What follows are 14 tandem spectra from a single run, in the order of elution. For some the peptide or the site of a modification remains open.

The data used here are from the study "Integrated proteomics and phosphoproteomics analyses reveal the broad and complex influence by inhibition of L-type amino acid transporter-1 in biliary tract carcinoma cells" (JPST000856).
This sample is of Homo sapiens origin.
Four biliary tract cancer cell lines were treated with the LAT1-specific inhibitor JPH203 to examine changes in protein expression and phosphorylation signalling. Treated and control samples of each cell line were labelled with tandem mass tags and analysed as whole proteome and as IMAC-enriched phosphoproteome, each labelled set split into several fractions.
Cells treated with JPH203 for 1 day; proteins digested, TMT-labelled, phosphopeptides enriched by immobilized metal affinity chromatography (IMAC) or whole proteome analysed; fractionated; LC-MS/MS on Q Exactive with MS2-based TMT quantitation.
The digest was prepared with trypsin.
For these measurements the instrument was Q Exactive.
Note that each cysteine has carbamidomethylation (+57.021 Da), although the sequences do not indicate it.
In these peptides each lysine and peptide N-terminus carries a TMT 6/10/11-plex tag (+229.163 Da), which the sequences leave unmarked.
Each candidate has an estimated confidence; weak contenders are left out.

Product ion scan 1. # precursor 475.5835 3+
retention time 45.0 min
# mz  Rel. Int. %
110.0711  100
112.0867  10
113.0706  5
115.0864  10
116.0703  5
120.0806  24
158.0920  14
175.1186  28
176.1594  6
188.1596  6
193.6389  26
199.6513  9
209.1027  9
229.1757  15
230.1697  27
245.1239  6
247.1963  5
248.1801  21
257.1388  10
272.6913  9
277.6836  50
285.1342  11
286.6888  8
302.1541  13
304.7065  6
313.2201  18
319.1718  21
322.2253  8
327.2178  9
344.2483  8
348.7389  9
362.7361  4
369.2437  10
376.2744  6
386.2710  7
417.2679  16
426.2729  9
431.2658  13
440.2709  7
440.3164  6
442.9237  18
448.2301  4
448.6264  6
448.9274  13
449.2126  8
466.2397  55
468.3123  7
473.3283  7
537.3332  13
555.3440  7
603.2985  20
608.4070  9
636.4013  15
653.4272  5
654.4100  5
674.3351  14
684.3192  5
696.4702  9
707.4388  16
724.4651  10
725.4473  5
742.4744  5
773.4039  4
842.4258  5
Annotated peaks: 175.1186 = y1 | 319.1718 = y3 | 466.2397 = y4 | 603.2985 = y5 | 302.1541 = y5 2+ | 674.3351 = y6 | 773.4039 = y7 | 386.2710 = b1 | 193.6389 = b1 2+ | 158.0920 = y1-NH3 | 245.1239 = y2-NH3 | 448.2301 = y4-H2O | 449.2126 = y4-NH3 | 842.4258 = y8-H3PO4 | 468.3123 = b2-NH3 | 277.6836 = b3-H3PO4 2+ | 653.4272 = b4-H3PO4 | 327.2178 = b4-H3PO4 2+ | 724.4651 = b5-H3PO4 | 362.7361 = b5-H3PO4 2+ | 431.2658 = b6-H3PO4 2+ | 442.9237 = precursor-H3PO4 3+ | 209.1027 = AH internal | 257.1388 = HF-CO internal | 285.1342 = HF internal | 110.0711 = Imm-H | 112.0867 = Imm-R-NH3 | 120.0806 = Imm-F | 230.1697 = whole tag
Peptide: RVS[+79.9663]VAHFGSR
Probability correct: 99%
Precursor error: -0.1 ppm; Intensity explained: 63%; Residues the ladder does not order: V2-S3, G8-S9

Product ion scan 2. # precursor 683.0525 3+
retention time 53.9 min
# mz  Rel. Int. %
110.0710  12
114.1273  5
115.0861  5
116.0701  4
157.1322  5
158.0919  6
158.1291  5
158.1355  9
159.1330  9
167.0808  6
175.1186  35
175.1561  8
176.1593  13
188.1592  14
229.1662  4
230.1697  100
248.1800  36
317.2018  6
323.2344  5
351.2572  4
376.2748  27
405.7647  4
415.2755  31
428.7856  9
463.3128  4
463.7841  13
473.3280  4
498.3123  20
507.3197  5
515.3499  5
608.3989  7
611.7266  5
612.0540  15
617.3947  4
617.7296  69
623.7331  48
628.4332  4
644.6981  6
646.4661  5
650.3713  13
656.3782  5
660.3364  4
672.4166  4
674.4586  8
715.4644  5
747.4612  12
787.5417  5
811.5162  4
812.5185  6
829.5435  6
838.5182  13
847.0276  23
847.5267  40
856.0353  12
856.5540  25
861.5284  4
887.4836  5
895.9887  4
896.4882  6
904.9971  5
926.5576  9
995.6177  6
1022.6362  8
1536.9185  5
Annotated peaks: 376.2748 = y1 | 323.2344 = y3 2+ | 829.5435 = y5 | 415.2755 = y5 2+ | 317.2018 = b1 | 674.4586 = b2 | 787.5417 = b3 | 515.3499 = y2-NH3 | 628.4332 = y3-NH3 | 715.4644 = y4-NH3 | 812.5185 = y5-NH3 | 995.6177 = y7-H3PO4 | 498.3123 = y7-H3PO4 2+ | 428.7856 = b4-H3PO4 2+ | 646.4661 = a2 | 230.1697 = whole tag
Peptide: SKLS[+79.9663]PS[+79.9663]PSLRK
Probability correct: 90%
Precursor error: +5.3 ppm; Intensity explained: 30%; Residues the ladder does not order: S4-S6, P7-S8, L9-R10

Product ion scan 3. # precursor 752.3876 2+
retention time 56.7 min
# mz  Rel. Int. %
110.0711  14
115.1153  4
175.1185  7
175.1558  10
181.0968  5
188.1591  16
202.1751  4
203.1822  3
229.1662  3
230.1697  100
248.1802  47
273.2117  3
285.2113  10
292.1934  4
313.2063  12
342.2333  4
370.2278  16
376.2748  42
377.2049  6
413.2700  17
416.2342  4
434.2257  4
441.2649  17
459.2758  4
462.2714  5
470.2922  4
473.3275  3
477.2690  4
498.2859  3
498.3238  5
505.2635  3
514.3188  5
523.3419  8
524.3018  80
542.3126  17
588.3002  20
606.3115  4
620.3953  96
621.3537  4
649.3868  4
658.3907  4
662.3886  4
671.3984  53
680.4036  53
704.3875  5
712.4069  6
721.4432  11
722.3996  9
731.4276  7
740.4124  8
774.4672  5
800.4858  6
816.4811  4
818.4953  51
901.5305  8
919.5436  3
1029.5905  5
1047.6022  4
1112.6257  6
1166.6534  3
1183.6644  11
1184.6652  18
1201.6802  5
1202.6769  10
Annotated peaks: 376.2748 = y1 | 523.3419 = y2 | 620.3953 = y3 | 721.4432 = y4 | 818.4953 = y5 | 377.2049 = b1 | 434.2257 = b2 | 505.2635 = b3 | 800.4858 = y5-H2O | 901.5305 = y6-H3PO4 | 1029.5905 = y8-H3PO4 | 370.2278 = b2-CH4SO | 441.2649 = b3-CH4SO | 588.3002 = b4-H3PO4 | 477.2690 = a3 | 230.1697 = whole tag
Peptide: M[+15.9949]GAT[+79.9663]PTPFK
Probability correct: 99%
Precursor error: -0.2 ppm; Intensity explained: 43%; Residues the ladder does not order: none

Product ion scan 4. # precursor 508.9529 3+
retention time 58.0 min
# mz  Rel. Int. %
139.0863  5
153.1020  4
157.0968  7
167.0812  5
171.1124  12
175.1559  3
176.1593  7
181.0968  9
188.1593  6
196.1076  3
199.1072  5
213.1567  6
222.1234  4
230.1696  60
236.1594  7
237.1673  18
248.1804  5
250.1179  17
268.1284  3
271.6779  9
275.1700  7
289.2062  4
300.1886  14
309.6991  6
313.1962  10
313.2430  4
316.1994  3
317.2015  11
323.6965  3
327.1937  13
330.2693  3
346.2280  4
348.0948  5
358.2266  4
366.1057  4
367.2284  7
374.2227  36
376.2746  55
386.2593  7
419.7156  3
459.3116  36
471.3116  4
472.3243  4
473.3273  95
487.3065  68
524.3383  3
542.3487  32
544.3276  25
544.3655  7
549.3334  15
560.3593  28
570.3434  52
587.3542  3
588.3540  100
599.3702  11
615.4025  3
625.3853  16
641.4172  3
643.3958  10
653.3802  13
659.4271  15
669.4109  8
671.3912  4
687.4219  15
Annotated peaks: 376.2746 = y1 | 473.3273 = y2 | 237.1673 = y2 2+ | 419.7156 = y5 2+ | 317.2015 = b1 | 374.2227 = b2 | 487.3065 = b3 | 588.3540 = b4 | 687.4219 = b5 | 542.3487 = y3-H3PO4 | 271.6779 = y3-H3PO4 2+ | 643.3958 = y4-H3PO4 | 570.3434 = b4-H2O | 669.4109 = b5-H2O | 289.2062 = a1 | 346.2280 = a2 | 459.3116 = a3 | 560.3593 = a4 | 659.4271 = a5 | 171.1124 = GL internal | 181.0968 = PT-H2O internal | 199.1072 = PT internal | 348.0948 = PTS[+79.9663]-H2O internal | 366.1057 = PTS[+79.9663] internal | 230.1696 = whole tag
Peptide: SGLTVPTS[+79.9663]PK
Probability correct: 50%
Other candidates: SGLTVPT[+79.9663]SPK (confidence 45%)
The site of the modification is ambiguous.

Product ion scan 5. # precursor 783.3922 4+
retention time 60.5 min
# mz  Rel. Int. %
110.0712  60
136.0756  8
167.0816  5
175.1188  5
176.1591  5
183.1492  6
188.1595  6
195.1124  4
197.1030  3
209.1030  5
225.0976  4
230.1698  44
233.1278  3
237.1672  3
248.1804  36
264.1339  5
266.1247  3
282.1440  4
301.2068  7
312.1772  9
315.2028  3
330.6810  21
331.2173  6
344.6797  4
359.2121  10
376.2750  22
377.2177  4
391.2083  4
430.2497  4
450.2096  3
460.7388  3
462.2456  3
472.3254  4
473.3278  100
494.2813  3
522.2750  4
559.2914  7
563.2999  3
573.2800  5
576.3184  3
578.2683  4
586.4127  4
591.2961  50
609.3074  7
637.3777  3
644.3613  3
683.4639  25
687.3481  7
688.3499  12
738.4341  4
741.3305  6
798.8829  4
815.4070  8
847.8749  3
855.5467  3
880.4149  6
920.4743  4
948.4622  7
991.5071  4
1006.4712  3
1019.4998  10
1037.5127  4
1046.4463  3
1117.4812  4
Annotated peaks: 376.2750 = y1 | 473.3278 = y2 | 237.1672 = y2 2+ | 586.4127 = y3 | 683.4639 = y4 | 855.5467 = y6 | 637.3777 = y10 2+ | 359.2121 = b1 | 522.2750 = b2 | 1046.4463 = b6 | 1117.4812 = b7 | 847.8749 = b12 2+ | 591.2961 = b3-H3PO4 | 688.3499 = b4-H3PO4 | 948.4622 = b6-H3PO4 | 1019.4998 = b7-H3PO4 | 798.8829 = b12-H3PO4 2+ | 880.4149 = b13-H3PO4 2+ | 331.2173 = a1 | 494.2813 = a2 | 195.1124 = PP internal | 197.1030 = SH-CO internal | 209.1030 = HA internal | 225.0976 = SH internal | 264.1339 = PPS-H2O internal | 266.1247 = HQ internal | 282.1440 = PPS internal | 450.2096 = PSHQ internal | 578.2683 = PSHQQ internal | 741.3305 = PSHQQY internal | 110.0712 = Imm-H | 136.0756 = Imm-Y | 230.1698 = whole tag
Peptide: EYS[+79.9663]PPYAPSHQQYPPSHATPLPK
Probability correct: 95%
Precursor error: +1.0 ppm; Intensity explained: 69%; Residues the ladder does not order: S3-Y6, P8-Q12, P14-H17, A18-T19

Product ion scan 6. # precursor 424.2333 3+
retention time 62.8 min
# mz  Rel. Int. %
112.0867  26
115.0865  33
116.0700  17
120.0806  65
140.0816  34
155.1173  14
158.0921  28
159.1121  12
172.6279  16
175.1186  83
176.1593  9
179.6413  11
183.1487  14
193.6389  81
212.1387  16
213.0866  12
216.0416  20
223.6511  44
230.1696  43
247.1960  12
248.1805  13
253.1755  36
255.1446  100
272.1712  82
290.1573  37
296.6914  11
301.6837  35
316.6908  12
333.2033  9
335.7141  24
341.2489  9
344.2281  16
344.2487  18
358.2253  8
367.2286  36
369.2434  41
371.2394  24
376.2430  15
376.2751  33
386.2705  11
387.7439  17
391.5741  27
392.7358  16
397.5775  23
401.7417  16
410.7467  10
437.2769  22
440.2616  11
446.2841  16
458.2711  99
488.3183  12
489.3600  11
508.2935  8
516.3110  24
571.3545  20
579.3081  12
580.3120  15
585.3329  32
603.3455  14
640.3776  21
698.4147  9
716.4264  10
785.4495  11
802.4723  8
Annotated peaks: 175.1186 = y1 | 272.1712 = y2 | 371.2394 = y3 | 458.2711 = y4 | 571.3545 = y5 | 386.2705 = b1 | 193.6389 = b1 2+ | 158.0921 = y1-NH3 | 255.1446 = y2-NH3 | 440.2616 = y4-H2O | 640.3776 = y6-H3PO4 | 516.3110 = b2-NH3 | 301.6837 = b3-H3PO4 2+ | 358.2253 = b4-H3PO4 2+ | 802.4723 = b5-H3PO4 | 401.7417 = b5-H3PO4 2+ | 391.5741 = precursor-H3PO4 3+ | 112.0867 = Imm-R-NH3 | 120.0806 = Imm-F | 230.1696 = whole tag
Peptide: RFS[+79.9663]LSVPR
Probability correct: 99%
Precursor error: -1.3 ppm; Intensity explained: 50%; Residues the ladder does not order: F2-S3

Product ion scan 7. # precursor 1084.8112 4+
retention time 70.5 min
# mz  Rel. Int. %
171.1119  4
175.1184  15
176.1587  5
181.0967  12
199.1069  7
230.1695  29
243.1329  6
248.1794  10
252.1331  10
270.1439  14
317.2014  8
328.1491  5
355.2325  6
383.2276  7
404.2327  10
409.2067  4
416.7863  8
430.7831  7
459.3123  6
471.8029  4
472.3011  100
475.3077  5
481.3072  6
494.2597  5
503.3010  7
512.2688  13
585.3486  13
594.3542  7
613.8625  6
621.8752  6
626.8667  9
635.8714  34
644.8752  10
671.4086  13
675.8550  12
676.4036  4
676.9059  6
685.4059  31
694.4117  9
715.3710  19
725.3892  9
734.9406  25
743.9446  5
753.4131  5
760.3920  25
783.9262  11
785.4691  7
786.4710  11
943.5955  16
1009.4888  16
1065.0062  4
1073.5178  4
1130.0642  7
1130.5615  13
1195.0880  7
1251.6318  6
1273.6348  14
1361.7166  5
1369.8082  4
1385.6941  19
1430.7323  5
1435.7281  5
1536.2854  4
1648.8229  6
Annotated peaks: 175.1184 = y1 | 760.3920 = y7 | 1273.6348 = y12 | 715.3710 = y13 2+ | 1009.4888 = y19 2+ | 1073.5178 = y20 2+ | 1130.0642 = y21 2+ | 1385.6941 = y26 2+ | 317.2014 = b1 | 404.2327 = b2 | 503.3010 = b3 | 430.7831 = b4 2+ | 783.9262 = b10 2+ | 1065.0062 = y20-NH3 2+ | 943.5955 = b5-H3PO4 | 472.3011 = b5-H3PO4 2+ | 585.3486 = b7-H3PO4 2+ | 635.8714 = b8-H3PO4 2+ | 675.8550 = b8-H2O 2+ | 1369.8082 = b9-H3PO4 | 685.4059 = b9-H3PO4 2+ | 725.3892 = b9-H2O 2+ | 734.9406 = b10-H3PO4 2+ | 475.3077 = a3 | 171.1119 = PT-CO internal | 181.0967 = PT-H2O internal | 199.1069 = PT internal | 243.1329 = LE internal | 252.1331 = PTA-H2O internal | 270.1439 = PTA internal | 328.1491 = PET internal | 383.2276 = PTAL internal | 512.2688 = PTALE internal | 230.1695 = whole tag | 1130.5615 = y21 2+ 13C
Peptide: SSVKT[+79.9663]PETVVPTALELQPSTSTDRPVTSEPTSQATR
Probability correct: 80%
Other candidates: SSVKTPET[+79.9663]VVPTALELQPSTSTDRPVTSEPTSQATR (confidence 10%)
The site of the modification is ambiguous.

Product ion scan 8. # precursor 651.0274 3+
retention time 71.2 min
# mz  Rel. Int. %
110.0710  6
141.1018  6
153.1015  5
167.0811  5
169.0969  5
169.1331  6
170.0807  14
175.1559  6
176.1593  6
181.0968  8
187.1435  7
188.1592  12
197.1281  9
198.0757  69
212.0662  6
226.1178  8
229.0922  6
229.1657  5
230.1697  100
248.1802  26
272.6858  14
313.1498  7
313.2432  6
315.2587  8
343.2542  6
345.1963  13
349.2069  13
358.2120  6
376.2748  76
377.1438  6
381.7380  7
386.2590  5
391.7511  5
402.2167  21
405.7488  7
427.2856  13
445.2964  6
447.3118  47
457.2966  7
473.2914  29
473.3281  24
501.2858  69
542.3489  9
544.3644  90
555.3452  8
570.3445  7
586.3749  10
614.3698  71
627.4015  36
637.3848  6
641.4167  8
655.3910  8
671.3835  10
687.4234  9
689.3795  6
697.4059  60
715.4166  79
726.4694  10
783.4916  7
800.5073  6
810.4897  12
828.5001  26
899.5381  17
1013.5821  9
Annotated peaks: 376.2748 = y1 | 447.3118 = y2 | 544.3644 = y3 | 272.6858 = y3 2+ | 345.1963 = b1 | 402.2167 = b2 | 501.2858 = b3 | 614.3698 = b4 | 715.4166 = b5 | 828.5001 = b6 | 899.5381 = b7 | 1013.5821 = b8 | 627.4015 = y4-H3PO4 | 726.4694 = y5-H3PO4 | 697.4059 = b5-H2O | 810.4897 = b6-H2O | 473.2914 = a3 | 586.3749 = a4 | 687.4234 = a5 | 800.5073 = a6 | 141.1018 = PA-CO internal | 169.0969 = PA internal | 229.0922 = NN internal | 230.1697 = whole tag
Peptide: DGVLTLANNVT[+79.9663]PAK
Probability correct: 99%
Precursor error: +0.6 ppm; Intensity explained: 68%; Residues the ladder does not order: N9-T11

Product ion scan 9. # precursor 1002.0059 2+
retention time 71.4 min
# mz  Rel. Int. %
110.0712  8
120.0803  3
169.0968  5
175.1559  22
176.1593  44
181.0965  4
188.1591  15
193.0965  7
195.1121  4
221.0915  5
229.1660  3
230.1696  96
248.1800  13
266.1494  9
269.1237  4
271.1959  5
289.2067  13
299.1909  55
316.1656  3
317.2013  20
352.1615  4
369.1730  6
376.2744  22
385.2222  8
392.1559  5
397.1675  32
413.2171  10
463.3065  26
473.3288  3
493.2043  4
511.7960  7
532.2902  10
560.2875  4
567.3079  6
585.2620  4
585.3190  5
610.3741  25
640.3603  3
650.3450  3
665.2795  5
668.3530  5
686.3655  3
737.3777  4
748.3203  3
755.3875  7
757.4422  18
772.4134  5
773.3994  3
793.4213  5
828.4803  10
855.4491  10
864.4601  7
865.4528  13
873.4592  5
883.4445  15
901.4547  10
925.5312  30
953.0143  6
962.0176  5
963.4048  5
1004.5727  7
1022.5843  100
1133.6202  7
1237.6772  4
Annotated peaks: 376.2744 = y1 | 463.3065 = y2 | 610.3741 = y3 | 757.4422 = y4 | 828.4803 = y5 | 925.5312 = y6 | 1022.5843 = y7 | 511.7960 = y7 2+ | 1237.6772 = y9 | 397.1675 = b1 | 665.2795 = b4 | 1004.5727 = y7-H2O | 1133.6202 = y8-NH3 | 567.3079 = b4-H3PO4 | 668.3530 = b5-H3PO4 | 748.3203 = b5-H2O | 883.4445 = b7-H3PO4 | 963.4048 = b7-H2O | 369.1730 = a1 | 953.0143 = precursor-H3PO4 2+ | 169.0968 = PA internal | 195.1121 = PP internal | 266.1494 = PPA internal | 269.1237 = PGN internal | 316.1656 = PAF internal | 413.2171 = PPAF internal | 560.2875 = PPAFF internal | 585.2620 = PGNTSQ internal | 120.0803 = Imm-F | 230.1696 = whole tag
Peptide: S[+79.9663]PGNTSQPPAFFSK
Probability correct: 90%
Other candidates: SPGNT[+79.9663]SQPPAFFSK (confidence 10%)
The site of the modification is ambiguous.
Precursor error: +0.3 ppm; Intensity explained: 59%; Residues the ladder does not order: P2-N4, S6-Q7

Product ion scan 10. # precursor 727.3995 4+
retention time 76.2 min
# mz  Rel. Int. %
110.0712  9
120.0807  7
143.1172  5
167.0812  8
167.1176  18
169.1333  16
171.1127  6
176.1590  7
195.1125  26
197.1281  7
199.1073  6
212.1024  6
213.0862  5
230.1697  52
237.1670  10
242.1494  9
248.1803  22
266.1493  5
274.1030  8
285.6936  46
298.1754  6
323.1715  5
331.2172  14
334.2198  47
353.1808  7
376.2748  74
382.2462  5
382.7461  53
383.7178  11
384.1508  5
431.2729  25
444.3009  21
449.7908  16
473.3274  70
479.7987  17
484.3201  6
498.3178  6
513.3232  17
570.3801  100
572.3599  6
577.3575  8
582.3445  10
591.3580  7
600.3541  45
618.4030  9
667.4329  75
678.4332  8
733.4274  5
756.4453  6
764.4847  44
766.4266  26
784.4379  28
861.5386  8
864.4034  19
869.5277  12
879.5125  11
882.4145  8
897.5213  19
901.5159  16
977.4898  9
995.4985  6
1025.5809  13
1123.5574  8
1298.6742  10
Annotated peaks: 376.2748 = y1 | 473.3274 = y2 | 237.1670 = y2 2+ | 570.3801 = y3 | 285.6936 = y3 2+ | 667.4329 = y4 | 334.2198 = y4 2+ | 764.4847 = y5 | 382.7461 = y5 2+ | 861.5386 = y6 | 431.2729 = y6 2+ | 479.7987 = y7 2+ | 331.2172 = b1 | 444.3009 = b2 | 882.4145 = b6 | 995.4985 = b7 | 1123.5574 = b8 | 513.3232 = b3-H3PO4 | 600.3541 = b4-H3PO4 | 784.4379 = b6-H3PO4 | 864.4034 = b6-H2O | 897.5213 = b7-H3PO4 | 977.4898 = b7-H2O | 1025.5809 = b8-H3PO4 | 1298.6742 = b11-H3PO4 | 143.1172 = GI-CO internal | 167.1176 = PP-CO internal | 169.1333 = PV-CO internal | 171.1127 = GI internal | 195.1125 = PP internal | 197.1281 = PV internal | 199.1073 = TP internal | 242.1494 = LQ internal | 274.1030 = TDG internal | 298.1754 = PSL internal | 230.1697 = whole tag
Peptide: TLS[+79.9663]SPSLQTDGIAATPVPPPPPPK
Probability correct: 50%
Other candidates: TLSS[+79.9663]PSLQTDGIAATPVPPPPPPK (confidence 45%)
The site of the modification is ambiguous.

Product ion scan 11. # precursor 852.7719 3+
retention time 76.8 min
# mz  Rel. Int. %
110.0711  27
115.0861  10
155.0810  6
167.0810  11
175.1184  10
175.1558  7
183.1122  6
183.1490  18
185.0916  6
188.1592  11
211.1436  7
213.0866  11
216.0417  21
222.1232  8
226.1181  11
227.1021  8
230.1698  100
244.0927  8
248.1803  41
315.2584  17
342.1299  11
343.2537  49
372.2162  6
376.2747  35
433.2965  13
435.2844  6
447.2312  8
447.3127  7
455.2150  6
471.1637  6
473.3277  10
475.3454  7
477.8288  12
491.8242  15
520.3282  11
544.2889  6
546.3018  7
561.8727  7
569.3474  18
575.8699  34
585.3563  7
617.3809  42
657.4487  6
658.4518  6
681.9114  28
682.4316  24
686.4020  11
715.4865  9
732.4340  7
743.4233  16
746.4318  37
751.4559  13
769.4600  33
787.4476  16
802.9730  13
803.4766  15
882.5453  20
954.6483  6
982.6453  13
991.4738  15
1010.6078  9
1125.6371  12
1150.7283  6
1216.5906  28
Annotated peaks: 376.2747 = y1 | 433.2965 = y2 | 520.3282 = y3 | 617.3809 = y4 | 343.2537 = b1 | 569.3474 = b3 | 682.4316 = b4 | 769.4600 = b5 | 882.5453 = b6 | 1010.6078 = b7 | 1125.6371 = b8 | 686.4020 = y5-H3PO4 | 787.4476 = y6-H3PO4 | 751.4559 = b5-H2O | 315.2584 = a1 | 230.1698 = whole tag
Peptide: IPEISIQDM[+15.9949]TAQVTS[+79.9663]PSGK
Probability correct: 95%
Other candidates: IPEISIQDM[+15.9949]TAQVT[+79.9663]SPSGK (confidence 5%)
The site of the modification is ambiguous.
Precursor error: -0.8 ppm; Intensity explained: 42%; Residues the ladder does not order: P2-E3, M9-S15

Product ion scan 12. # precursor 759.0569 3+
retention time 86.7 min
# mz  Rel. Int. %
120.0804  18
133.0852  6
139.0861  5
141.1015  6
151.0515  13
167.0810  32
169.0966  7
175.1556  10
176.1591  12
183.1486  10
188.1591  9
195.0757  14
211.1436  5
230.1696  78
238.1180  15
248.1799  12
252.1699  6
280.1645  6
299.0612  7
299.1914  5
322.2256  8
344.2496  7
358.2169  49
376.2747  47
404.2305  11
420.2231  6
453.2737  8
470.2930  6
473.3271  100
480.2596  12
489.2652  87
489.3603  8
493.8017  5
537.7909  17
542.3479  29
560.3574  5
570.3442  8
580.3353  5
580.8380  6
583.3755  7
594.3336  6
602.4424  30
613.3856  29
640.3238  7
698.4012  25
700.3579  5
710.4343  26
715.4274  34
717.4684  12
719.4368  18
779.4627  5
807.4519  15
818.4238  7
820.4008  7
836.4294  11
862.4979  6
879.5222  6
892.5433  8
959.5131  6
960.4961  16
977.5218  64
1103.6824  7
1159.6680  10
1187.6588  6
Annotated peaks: 376.2747 = y1 | 473.3271 = y2 | 640.3238 = y3 | 715.4274 = b4 | 358.2169 = b4 2+ | 862.4979 = b5 | 977.5218 = b6 | 489.2652 = b6 2+ | 537.7909 = b7 2+ | 1187.6588 = b8 | 594.3336 = b8 2+ | 818.4238 = b12 2+ | 542.3479 = y3-H3PO4 | 613.3856 = y4-H3PO4 | 710.4343 = y5-H3PO4 | 470.2930 = b2-NH3 | 583.3755 = b3-NH3 | 698.4012 = b4-NH3 | 959.5131 = b6-H2O | 960.4961 = b6-NH3 | 480.2596 = b6-H2O 2+ | 1159.6680 = a8 | 141.1015 = PA-CO internal | 169.0966 = PA internal | 183.1486 = PL-CO internal | 211.1436 = PL internal | 120.0804 = Imm-F | 230.1696 = whole tag
Peptide: RTLDFDPLLS[+79.9663]PAS[+79.9663]PK
Probability correct: 99%
Precursor error: +0.9 ppm; Intensity explained: 67%; Residues the ladder does not order: R1-D4, L9-A12

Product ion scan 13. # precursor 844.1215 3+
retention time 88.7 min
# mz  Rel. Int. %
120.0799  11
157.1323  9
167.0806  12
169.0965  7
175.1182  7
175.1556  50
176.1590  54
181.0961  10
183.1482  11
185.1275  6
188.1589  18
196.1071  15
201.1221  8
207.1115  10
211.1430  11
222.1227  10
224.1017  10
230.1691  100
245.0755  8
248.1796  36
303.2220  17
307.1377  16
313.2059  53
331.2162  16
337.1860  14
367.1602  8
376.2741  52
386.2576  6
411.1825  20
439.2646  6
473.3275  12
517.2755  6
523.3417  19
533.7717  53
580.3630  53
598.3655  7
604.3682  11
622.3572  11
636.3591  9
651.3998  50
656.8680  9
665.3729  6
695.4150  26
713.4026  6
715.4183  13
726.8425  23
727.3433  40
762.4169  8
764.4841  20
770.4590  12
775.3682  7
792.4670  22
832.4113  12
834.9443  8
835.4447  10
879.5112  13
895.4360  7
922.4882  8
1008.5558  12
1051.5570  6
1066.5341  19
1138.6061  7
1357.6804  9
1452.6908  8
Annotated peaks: 376.2741 = y1 | 523.3417 = y2 | 580.3630 = y3 | 651.3998 = y4 | 764.4841 = y5 | 879.5112 = y6 | 1008.5558 = y7 | 411.1825 = b1 | 834.9443 = b11-H3PO4 2+ | 713.4026 = PKEE internal | 120.0799 = Imm-F | 230.1691 = whole tag | 835.4447 = b11-H3PO4 2+ 13C
Peptide: T[+79.9663]PKEEAQSLEDLAGFK
Probability correct: 65%
Other candidates: TPKEEAQS[+79.9663]LEDLAGFK (confidence 30%)
The site of the modification is ambiguous.

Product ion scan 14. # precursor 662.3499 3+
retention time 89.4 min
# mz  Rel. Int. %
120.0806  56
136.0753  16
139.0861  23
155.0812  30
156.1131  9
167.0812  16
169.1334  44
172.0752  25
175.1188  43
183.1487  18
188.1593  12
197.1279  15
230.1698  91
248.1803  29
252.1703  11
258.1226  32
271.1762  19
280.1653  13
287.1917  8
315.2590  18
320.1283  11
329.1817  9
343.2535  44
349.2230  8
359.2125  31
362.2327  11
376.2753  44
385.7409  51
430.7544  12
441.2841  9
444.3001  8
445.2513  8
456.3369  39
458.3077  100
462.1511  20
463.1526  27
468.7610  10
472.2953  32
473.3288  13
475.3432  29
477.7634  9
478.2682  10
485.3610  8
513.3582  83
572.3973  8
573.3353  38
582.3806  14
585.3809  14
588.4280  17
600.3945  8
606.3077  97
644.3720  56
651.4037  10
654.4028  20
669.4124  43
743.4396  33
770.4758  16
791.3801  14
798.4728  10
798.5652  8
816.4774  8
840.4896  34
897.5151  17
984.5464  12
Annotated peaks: 175.1188 = y1 | 458.3077 = y4 | 573.3353 = y5 | 644.3720 = y6 | 743.4396 = y7 | 840.4896 = y8 | 897.5151 = y9 | 984.5464 = y10 | 343.2535 = b1 | 456.3369 = b2 | 513.3582 = b3 | 600.3945 = b4 | 271.1762 = y2-NH3 | 441.2841 = y4-NH3 | 582.3806 = b4-H2O | 669.4124 = b5-H3PO4 | 816.4774 = b6-H3PO4 | 315.2590 = a1 | 485.3610 = a3 | 572.3973 = a4 | 155.0812 = GP internal | 169.1334 = PV-CO internal | 197.1279 = PV internal | 120.0806 = Imm-F | 230.1698 = whole tag
Peptide: LLGSS[+79.9663]FSSGPVADGIIR
Probability correct: 65%
Other candidates: LLGSSFS[+79.9663]SGPVADGIIR (confidence 25%); LLGS[+79.9663]SFSSGPVADGIIR (confidence 10%)
The site of the modification is ambiguous.